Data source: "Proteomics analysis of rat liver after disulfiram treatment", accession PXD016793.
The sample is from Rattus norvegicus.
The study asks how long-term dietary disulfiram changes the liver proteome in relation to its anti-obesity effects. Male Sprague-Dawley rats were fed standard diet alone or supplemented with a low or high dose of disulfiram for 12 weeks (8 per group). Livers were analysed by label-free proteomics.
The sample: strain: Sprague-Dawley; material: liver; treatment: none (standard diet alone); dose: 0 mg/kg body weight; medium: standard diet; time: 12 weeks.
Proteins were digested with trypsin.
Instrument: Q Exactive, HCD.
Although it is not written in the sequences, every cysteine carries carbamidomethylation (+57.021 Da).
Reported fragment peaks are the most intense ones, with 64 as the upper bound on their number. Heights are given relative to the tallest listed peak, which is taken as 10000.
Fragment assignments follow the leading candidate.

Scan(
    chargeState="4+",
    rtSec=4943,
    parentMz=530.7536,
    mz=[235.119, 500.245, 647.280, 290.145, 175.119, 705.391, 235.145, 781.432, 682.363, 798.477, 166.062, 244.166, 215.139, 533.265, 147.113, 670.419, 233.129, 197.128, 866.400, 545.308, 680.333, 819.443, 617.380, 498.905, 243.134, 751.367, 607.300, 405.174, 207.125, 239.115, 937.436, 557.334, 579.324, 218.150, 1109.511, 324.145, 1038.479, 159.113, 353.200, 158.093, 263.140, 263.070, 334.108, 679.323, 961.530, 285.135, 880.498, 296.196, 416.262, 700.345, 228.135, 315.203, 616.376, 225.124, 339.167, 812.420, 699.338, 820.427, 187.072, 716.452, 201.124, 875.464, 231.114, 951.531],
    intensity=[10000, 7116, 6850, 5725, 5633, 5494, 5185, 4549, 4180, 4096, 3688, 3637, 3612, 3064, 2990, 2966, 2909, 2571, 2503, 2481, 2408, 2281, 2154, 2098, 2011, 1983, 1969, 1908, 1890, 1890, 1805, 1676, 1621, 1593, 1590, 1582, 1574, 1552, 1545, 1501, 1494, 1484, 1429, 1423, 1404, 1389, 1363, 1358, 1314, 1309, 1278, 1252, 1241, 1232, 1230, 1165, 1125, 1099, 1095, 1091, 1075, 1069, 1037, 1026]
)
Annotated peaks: 175.119: y1 +R, 416.262: y3 +IQ, 545.308: y4 +E, 682.363: y5 +H, 781.432: y6 +V, 880.498: y7 +V, 951.531: y8 +A, 607.300: y10++ +M(+15.99)D, 500.245: b4, 647.280: b5 +M(+15.99), 324.145: b5++, 158.093: y1-NH3, 680.333: b6-CH4SO, 334.108: int M(+15.99)DA
Possible identities:
1. DRLDM(+15.99)PYM(+15.99)DAVVHEIQR [0.99]
Modified residues: oxidation on M5 and oxidation on M8; Molecular formula: C89H142N26O30S2; Theoretical neutral mass: 2118.9827 Da; Explained intensity: 28%; Bond coverage: 10 of 16; Source protein: Cytochrome P450 2E1 (Cyp2e1, P05182); Location: 343-359; Organism: Rattus norvegicus; Residues whose order the peaks leave open: D1-D4, P6-Y7, M8-D9, I15-Q16